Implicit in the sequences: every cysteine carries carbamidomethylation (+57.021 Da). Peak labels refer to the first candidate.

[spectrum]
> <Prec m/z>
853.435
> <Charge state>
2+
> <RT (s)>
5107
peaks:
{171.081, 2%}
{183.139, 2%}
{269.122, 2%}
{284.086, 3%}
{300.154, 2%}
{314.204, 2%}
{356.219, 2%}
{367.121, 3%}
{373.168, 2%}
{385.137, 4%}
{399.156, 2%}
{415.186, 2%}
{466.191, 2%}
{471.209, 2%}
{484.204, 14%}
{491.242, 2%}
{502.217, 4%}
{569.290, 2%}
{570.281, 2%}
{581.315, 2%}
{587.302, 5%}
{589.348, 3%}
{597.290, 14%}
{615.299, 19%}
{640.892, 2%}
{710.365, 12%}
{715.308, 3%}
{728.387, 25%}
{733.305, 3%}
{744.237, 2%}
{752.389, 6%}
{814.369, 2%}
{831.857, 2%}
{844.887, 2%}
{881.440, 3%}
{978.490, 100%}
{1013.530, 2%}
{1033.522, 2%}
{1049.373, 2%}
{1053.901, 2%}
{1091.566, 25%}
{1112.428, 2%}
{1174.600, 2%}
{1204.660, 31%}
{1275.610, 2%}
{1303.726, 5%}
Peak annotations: 752.39 = y7, 881.44 = y8, 978.49 = y9, 1091.57 = y10, 1204.66 = y11, 1303.73 = y12, 502.22 = b5, 615.30 = b6, 728.39 = b7, 284.09 = b3-H2O, 385.14 = b4-H2O, 484.20 = b5-H2O, 597.29 = b6-H2O, 710.37 = b7-H2O, 587.30 = a6
Best hit: EGDTVLLPEYGGTQVK
Probability: 90%
Competing matches: none found
PTMs: none
Intensity explained: 81%
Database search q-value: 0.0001
Residues the ladder does not order: E1-T4, Y10-K16

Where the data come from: Organism: Arabidopsis thaliana. The sample was digested using trypsin. The spectra were recorded on TripleTOF 5600.